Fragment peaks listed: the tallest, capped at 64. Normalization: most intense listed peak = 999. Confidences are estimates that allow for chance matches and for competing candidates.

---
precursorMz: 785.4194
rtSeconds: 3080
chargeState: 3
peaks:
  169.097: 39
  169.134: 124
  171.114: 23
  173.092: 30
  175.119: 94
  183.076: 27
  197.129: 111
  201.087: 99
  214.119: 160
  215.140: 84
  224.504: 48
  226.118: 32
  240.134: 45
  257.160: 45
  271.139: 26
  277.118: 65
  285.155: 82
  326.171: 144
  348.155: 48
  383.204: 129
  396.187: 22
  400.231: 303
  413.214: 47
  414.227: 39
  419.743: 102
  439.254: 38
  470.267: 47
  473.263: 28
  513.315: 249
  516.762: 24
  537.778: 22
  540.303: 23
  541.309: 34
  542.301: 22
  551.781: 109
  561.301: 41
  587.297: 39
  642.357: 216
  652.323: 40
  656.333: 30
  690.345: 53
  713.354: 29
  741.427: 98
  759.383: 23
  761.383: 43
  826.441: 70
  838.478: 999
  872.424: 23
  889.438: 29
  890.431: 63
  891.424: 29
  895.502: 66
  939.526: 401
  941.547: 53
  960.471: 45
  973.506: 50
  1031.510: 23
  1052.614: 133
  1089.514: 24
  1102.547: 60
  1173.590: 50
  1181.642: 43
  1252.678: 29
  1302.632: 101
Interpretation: AAAAQKN[+0.9840]GLFEAEITPVEIPQR - moderate; AAAAQKN[+0.9840]GIFEAEITPVEIPQR - very low
These differ only by I and L, which have the same mass.
Measured neutral mass: 2353.236 Da
Marked peaks (best match): 169.13: int PV-CO, 171.11: int GL, 173.09: int EA-CO, 175.12: y1+, 183.08: int EA-H2O, 197.13: int PV, 201.09: int EA, 214.12: b3+, 215.14: int IT, 226.12: int PQ, 257.16: y4++, 271.14: int AAQ, 277.12: int FE, 285.16: b4+, 326.17: int PVE, 348.16: int FEA, 383.20: y3-NH3+, 396.19: b5-NH3+, 400.23: y3+, 413.21: b5+, 419.74: y7++, 439.25: int PVEI, 470.27: y8++, 513.32: y4+, 541.31: b6+, 551.78: b11++, 587.30: b12++, 642.36: y5+, 656.33: b7+, 713.35: b8+, 741.43: y6+, 826.44: b9+, 838.48: y7+, 939.53: y8+, 973.51: b10+, 1052.61: y9+, 1102.55: b11+, 1173.59: b12+, 1181.64: y10+, 1252.68: y11+, 1302.63: b13+

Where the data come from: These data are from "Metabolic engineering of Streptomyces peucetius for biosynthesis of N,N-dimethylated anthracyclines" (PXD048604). Sampled organism(s): Streptomyces peucetius subsp. caesius. Digested with trypsin. The instrument was Q Exactive HF, and the fragmentation method was HCD.